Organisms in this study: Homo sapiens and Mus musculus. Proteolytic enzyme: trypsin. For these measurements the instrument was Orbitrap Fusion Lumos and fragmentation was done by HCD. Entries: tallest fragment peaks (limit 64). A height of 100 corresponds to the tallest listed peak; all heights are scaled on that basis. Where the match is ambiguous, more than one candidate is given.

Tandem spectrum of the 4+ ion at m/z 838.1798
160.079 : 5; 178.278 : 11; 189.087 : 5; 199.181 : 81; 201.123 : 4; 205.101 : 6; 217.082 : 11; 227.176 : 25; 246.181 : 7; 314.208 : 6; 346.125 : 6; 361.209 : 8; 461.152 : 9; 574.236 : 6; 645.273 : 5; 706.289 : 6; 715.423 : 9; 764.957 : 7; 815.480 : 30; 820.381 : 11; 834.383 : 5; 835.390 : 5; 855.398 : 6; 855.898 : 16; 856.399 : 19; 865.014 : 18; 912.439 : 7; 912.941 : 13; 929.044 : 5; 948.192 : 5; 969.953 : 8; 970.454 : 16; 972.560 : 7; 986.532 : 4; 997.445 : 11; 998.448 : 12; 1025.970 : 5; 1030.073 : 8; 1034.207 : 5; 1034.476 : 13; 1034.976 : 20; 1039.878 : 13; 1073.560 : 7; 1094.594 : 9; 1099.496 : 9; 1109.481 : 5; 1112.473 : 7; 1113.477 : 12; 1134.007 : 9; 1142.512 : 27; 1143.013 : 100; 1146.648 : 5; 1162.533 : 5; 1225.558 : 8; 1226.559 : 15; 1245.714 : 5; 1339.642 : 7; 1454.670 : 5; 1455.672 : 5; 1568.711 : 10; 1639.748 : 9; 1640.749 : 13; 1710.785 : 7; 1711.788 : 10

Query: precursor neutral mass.
From (m/z − 1.00728) × 4 we get 3348.690 Da.

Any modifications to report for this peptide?
Yes. Modification(s): carbamidomethylation on C3.

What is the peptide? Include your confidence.
MTC[Carbamidomethyl]DIRGSLQEDSQVTVAIVLENRSSSILK
P(correct): 0.99

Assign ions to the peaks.
a2 at 205.101, int SIL at 314.208, y13++ at 715.423, y14++ at 764.957, y15++ at 815.480, y16++ at 865.014, y17++ at 929.044, y26+++ at 948.192, y18++ at 972.560, y27+++ at 986.532, y19++ at 1030.073, b9 at 1034.476, y28+++ at 1039.878, y29+++ at 1073.560, y20++ at 1094.594, y10 at 1146.648, b10 at 1162.533, y11 at 1245.714